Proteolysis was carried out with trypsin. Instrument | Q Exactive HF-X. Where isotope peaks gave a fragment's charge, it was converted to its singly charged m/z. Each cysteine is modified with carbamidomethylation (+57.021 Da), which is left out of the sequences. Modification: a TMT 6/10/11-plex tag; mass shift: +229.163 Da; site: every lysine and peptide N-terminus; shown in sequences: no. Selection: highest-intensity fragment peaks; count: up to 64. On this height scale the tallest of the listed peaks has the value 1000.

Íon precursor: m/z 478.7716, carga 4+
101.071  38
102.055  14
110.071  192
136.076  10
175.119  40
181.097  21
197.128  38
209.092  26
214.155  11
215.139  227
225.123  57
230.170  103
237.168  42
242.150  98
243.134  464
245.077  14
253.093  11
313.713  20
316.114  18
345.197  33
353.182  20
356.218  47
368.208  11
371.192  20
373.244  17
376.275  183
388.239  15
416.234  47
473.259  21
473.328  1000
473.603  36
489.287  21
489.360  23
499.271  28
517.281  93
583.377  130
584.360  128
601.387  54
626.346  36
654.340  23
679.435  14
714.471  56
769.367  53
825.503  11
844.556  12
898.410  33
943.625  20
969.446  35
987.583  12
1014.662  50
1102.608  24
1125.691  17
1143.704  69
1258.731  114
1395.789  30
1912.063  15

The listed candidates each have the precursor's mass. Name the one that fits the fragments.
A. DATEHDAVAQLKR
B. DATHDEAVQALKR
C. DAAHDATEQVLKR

DATHDEAVQALKR, candidate B. Compare the matched b and y ions: 10 for A, 14 for B and 3 for C.

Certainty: confident, 99%
Labelled peaks: 110.07 imm(H), 1258.73 y9+, 230.17 whole tag, 517.28 b3+, 1143.70 y8+, 769.37 b5+, 1014.66 y7+, 416.23 b2+, 175.12 y1+, 101.07 imm(Q), 626.35 a4+, 969.45 b7+, 898.41 b6+, 345.20 b1+, 1395.79 y10+, 499.27 b3-H2O+, 654.34 b4+, 489.29 a3+, 943.63 y6+, 316.11 int(DEA), 1125.69 y8-H2O+, 388.24 a2+, 1912.06 prec+, 102.06 imm(E), 844.56 y5+